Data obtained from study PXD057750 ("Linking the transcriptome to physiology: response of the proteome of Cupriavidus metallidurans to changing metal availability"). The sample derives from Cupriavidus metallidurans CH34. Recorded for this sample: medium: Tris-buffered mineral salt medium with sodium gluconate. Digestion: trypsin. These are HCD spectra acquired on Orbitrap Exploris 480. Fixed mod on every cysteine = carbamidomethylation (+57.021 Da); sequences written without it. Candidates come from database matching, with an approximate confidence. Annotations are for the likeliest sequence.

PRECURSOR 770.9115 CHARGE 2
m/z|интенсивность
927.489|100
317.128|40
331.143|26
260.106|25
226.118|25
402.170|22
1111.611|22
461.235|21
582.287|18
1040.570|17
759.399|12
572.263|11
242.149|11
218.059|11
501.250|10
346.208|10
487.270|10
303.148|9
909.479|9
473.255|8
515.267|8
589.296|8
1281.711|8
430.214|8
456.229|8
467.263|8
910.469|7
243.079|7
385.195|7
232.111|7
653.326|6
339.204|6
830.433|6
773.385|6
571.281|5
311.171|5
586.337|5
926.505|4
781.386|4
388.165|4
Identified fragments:
y3 +AQK 346.208
y4 +N[Deamidated] 461.235
y5 +Q 589.296
y7 +GL 759.399
y8 +A 830.433
y9 +P 927.489
y10 +L 1040.570
y11 +A 1111.611
y13 +GI 1281.711
b2 +VC 260.106
b3 +G 317.128
b4 +I 430.214
b5 +A 501.250
y5-NH3 572.263
y9-NH3 910.469
a2 232.111
a5 473.255
internal-CG 218.059
internal-PAG 226.118
internal-LQ 242.149
internal-CGI 331.143
internal-LPAG 339.204
internal-PAGLQ 467.263
internal-PAGLQN[Deamidated] 582.287
Best hit: VCGIALPAGLQN[Deamidated]AQK
Confidence: high
Modified residues: deamidation on N12 | Molecular formula: C66H113N19O21S | Theoretical neutral mass: 1539.8079 Da | Precursor mass error: +0.3 ppm | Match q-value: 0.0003 | Species: Cupriavidus metallidurans | Observed mass: 1539.808 Da